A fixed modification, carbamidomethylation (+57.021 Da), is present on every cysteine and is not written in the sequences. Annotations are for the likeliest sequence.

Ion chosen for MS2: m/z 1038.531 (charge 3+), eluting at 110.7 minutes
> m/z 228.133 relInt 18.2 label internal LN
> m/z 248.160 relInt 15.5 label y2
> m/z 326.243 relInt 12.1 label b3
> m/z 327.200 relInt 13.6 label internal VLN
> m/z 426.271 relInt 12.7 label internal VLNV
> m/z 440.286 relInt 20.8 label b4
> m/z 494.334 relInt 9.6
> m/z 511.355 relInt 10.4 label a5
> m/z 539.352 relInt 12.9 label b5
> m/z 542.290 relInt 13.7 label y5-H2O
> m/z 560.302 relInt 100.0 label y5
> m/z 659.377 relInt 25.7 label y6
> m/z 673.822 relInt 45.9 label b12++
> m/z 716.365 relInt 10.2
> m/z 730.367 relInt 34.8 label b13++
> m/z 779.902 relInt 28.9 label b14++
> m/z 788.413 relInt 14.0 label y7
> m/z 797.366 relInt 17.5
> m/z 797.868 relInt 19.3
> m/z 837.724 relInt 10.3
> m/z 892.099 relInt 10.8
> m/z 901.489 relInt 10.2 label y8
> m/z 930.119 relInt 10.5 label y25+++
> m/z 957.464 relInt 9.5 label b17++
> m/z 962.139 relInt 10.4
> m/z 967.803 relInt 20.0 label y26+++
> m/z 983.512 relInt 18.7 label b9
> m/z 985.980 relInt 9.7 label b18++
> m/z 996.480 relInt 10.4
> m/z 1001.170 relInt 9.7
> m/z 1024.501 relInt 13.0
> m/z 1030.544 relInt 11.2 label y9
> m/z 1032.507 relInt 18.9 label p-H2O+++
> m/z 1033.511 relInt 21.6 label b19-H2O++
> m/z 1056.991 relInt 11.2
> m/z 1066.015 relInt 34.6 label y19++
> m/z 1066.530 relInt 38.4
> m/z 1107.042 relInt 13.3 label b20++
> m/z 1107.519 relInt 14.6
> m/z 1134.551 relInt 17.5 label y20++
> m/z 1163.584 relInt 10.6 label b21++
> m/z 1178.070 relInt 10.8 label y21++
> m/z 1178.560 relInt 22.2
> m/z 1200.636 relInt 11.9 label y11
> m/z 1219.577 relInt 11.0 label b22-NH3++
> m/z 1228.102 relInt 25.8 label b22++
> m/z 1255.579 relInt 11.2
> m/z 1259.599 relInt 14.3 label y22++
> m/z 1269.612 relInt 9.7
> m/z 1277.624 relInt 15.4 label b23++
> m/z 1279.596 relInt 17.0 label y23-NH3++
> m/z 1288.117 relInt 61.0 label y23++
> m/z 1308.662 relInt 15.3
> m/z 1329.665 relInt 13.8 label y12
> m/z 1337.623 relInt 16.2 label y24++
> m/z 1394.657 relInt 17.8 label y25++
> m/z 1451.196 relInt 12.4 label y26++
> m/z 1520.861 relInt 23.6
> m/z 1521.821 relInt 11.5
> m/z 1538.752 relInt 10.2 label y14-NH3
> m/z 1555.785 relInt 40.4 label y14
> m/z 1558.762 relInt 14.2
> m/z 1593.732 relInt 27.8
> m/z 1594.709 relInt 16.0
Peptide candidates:
1. LVLNVGYSHPVEIVPEEGIEIEVPSQTK plus a potassium ion in place of a proton (+37.956 Da), site not determined - fairly confident
Protein match: Large ribosomal subunit protein uL6 (rplF, A0ABM5M3Q7)
Residues: 104-131

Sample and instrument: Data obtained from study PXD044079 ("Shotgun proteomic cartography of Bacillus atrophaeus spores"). The analysed material came from Bacillus atrophaeus ATCC 9372. Sample conditions: strain: ATCC 9372; material: spores; extract: SDS-PAGE single band, trypsin digest. The sample was digested using trypsin. The instrument was Q Exactive HF.